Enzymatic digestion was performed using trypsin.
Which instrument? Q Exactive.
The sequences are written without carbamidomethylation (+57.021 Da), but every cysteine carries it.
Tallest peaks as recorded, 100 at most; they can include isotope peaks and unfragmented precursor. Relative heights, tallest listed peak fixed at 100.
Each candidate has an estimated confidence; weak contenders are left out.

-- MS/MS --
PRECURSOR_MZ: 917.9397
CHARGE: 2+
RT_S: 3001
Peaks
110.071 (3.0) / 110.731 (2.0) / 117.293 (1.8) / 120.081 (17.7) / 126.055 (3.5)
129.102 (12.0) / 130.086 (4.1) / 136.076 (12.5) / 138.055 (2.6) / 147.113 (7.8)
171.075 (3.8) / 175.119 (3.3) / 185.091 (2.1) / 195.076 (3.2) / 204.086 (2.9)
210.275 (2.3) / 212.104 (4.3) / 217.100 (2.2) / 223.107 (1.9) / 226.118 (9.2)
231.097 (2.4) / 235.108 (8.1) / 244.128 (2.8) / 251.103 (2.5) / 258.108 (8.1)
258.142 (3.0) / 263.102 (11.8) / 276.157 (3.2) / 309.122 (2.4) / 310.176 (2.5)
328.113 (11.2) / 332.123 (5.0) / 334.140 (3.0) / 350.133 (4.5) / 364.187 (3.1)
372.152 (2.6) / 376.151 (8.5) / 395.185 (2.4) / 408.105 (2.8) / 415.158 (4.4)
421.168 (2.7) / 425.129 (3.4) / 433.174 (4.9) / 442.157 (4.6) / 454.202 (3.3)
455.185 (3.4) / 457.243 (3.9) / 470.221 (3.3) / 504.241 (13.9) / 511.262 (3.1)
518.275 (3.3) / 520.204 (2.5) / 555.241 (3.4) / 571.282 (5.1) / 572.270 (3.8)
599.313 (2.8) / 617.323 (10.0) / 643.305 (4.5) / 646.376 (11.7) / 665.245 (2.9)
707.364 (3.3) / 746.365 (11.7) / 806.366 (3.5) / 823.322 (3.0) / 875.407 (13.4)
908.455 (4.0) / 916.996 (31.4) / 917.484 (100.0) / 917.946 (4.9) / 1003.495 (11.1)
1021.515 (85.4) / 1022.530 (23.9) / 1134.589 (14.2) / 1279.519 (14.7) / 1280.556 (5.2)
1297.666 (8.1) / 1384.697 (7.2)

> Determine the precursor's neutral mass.
A neutral mass of 1833.865 Da follows from (m/z − 1.00728) × 2.

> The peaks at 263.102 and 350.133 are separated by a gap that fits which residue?
The gap is 87.031, which matches serine (S), residue mass 87.032.

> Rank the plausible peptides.
* FDSTSYLPYDKLEEK (prob. 99%)

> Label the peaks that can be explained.
1021.515 -> y8, 120.081 -> imm F, 1134.589 -> y9, 504.241 -> internal PYDK, 136.076 -> imm Y, 129.102 -> y1-H2O, 263.102 -> b2, 746.365 -> internal PYDKLE, 646.376 -> y5, 1003.495 -> y8-H2O, 617.323 -> internal PYDKL, 376.151 -> internal PYD, 1297.666 -> y10, 235.108 -> a2, 147.113 -> y1, 1384.697 -> y11, 332.123 -> b3-H2O, 433.174 -> b4-H2O, 350.133 -> b3, 130.086 -> y1-NH3, 518.275 -> y4, 276.157 -> y2, 364.187 -> internal SYL, 511.262 -> y8++, 258.142 -> y2-H2O, 244.128 -> internal DK, 520.204 -> b5-H2O, 251.103 -> internal SY, 223.107 -> internal SY-CO
Looks chimeric with: NPDDISQEEYGEFYK [z=2] - 212.104 -> b2, 310.176 -> y2, 442.157 -> b4, 457.243 -> y3, 555.241 -> b5, 643.305 -> y5, 806.366 -> y6